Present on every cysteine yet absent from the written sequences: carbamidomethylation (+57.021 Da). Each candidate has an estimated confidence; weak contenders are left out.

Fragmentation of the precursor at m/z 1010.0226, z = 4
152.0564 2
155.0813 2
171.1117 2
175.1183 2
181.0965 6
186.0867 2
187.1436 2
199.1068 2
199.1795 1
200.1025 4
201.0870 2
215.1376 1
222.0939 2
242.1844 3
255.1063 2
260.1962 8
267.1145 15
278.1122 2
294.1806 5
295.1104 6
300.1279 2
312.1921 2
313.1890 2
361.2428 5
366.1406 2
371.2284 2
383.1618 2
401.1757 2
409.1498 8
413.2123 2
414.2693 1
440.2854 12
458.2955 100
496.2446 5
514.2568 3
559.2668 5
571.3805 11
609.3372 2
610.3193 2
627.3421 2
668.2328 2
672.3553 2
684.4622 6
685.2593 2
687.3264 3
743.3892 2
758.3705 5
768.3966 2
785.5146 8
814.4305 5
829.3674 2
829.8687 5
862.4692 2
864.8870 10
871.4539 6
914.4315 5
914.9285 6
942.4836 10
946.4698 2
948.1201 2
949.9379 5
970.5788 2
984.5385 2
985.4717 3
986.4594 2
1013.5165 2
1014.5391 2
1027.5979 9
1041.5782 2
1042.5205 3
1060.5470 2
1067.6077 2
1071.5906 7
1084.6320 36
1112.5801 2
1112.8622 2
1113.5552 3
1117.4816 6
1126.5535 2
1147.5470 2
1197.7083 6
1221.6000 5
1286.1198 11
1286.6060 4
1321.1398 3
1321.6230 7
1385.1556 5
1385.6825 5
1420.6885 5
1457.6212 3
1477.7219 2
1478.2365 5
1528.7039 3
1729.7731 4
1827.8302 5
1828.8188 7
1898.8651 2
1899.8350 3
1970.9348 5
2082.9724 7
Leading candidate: MYNFEFERPGSVAEAVAALKTEEAQALGGGQTLIPTLK
Estimated probability: 99%
Theoretical neutral mass: 4036.0616 Da
Backbone bonds with an ion: 23 of 37
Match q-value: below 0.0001
Source protein: Carbon monoxide dehydrogenase, medium subunit, putative (SPO1520, Q5LT94)
Order not shown by the fragments: M1-Y2, F4-E5, F6-R8, P9-A13, K20-A24, G30-Q31, L37-K38
Matched peaks: 155.0813 [int(PG)]; 171.1117 [int(VA)]; 181.0965 [int(PT-H2O)]; 186.0867 [int(GQ)]; 187.1436 [int(TL-CO)]; 199.1068 [int(PT)]; 200.1025 [int(AQ)]; 201.0870 [int(AE)]; 215.1376 [int(TL)]; 242.1844 [y2-H2O]; 260.1962 [y2]; 267.1145 [a2]; 278.1122 [int(YN)]; 294.1806 [int(IPT-H2O)]; 295.1104 [b2]; 300.1279 [int(GGGQ)]; 312.1921 [int(IPT)]; 361.2428 [y3]; 409.1498 [b3]; 414.2693 [int(ALKT)]; 440.2854 [y4-H2O]; 458.2955 [y4]; 571.3805 [y5]; 668.2328 [b5-NH3]; 684.4622 [y6]; 685.2593 [b5]; 785.5146 [y7]; 829.3674 [b14++]; 864.8870 [b15++]; 914.4315 [b16++]; 914.9285 [b16++ isotope]; 949.9379 [b17++]; 970.5788 [y9]; 985.4717 [b18++]; 1027.5979 [y10]; 1067.6077 [y11-NH3]; 1084.6320 [y11]; 1117.4816 [b8]; 1147.5470 [b21-H2O++]; 1197.7083 [y12]; 1321.1398 [b24++]; 1385.1556 [b25++]; 1420.6885 [b26++]; 1528.7039 [b13]; 1827.8302 [b16]; 1828.8188 [b16 isotope]; 1898.8651 [b17]; 2082.9724 [b19]

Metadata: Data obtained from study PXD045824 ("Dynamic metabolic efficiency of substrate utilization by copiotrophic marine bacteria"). Species listed for the study: Alteromonas macleodii and Ruegeria pomeroyi DSS-3. Experimental condition: strain: DSS-3; material: cells; medium: glucose + acetate. Protein cleavage by trypsin. Measurements were performed with Orbitrap Fusion as the instrument.